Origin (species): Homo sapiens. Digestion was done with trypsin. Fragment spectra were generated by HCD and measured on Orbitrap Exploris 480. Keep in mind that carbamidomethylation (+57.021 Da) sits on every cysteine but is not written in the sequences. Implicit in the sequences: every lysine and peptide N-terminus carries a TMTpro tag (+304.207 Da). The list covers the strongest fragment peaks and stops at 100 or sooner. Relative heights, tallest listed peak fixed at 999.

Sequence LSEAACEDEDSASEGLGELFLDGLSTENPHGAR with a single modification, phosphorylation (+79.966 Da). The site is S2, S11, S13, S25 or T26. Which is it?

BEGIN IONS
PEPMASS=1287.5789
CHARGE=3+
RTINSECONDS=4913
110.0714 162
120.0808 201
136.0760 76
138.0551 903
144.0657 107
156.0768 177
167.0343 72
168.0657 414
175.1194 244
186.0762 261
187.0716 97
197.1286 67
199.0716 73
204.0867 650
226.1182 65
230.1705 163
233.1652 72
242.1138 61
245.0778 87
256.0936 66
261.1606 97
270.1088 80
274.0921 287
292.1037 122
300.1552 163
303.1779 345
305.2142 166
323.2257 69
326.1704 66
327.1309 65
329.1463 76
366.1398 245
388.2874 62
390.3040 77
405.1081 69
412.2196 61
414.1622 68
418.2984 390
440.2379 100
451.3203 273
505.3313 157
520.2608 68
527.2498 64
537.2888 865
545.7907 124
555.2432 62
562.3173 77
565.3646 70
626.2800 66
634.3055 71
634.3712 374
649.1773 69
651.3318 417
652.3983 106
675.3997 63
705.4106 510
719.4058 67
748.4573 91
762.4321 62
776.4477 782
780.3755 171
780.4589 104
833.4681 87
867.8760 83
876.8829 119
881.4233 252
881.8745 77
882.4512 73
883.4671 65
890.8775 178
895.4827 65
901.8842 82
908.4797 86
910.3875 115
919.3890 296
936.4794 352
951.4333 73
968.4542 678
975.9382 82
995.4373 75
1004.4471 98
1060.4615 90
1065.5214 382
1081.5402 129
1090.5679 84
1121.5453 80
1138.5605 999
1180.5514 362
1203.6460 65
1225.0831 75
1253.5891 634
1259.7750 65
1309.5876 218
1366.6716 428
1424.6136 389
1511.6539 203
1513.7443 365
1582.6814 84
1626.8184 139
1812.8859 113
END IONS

Assigned site S13: LSEAACEDEDSAS[+79.9663]EGLGELFLDGLSTENPHGAR. What is seen for b11 at 1511.6539 and b12 at 1582.6814 fits S13 and does not fit S11. The assignment to S13 agrees with b4 at 705.4106, b5 at 776.4477 and b10 at 1424.6136, while the assignment to S2 does not. The observation of y9 at 968.4542, y11 at 1138.5605 and y12 at 1253.5891 is consistent with S13 and inconsistent with S25.

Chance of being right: 0.95
Marked peaks: immonium H = 110.0714, immonium F = 120.0808, y1 = 175.1194, internal EG = 187.0716, internal LF-CO = 233.1652, internal ED = 245.0778, internal LF = 261.1606, internal EGL = 300.1552, y3 = 303.1779, tag ion = 305.2142, y6 2+ = 326.1704, a1 = 390.3040, internal CED = 405.1081, b1 = 418.2984, y4 = 440.2379, b2 = 505.3313, y5-NH3 = 520.2608, y5 = 537.2888, y6-NH3 = 634.3055, b3 = 634.3712, y6 = 651.3318, b4 = 705.4106, a5 = 748.4573, b5 = 776.4477, y7 = 780.3755, y8 = 881.4233, a6 = 908.4797, b6 = 936.4794, y9-NH3 = 951.4333, y9 = 968.4542, b7 = 1065.5214, y10 = 1081.5402, y11 = 1138.5605, b8 = 1180.5514, y12 = 1253.5891, b9 = 1309.5876, y13 = 1366.6716, b10 = 1424.6136, b11 = 1511.6539, y14 = 1513.7443, b12 = 1582.6814, y15 = 1626.8184, y17 = 1812.8859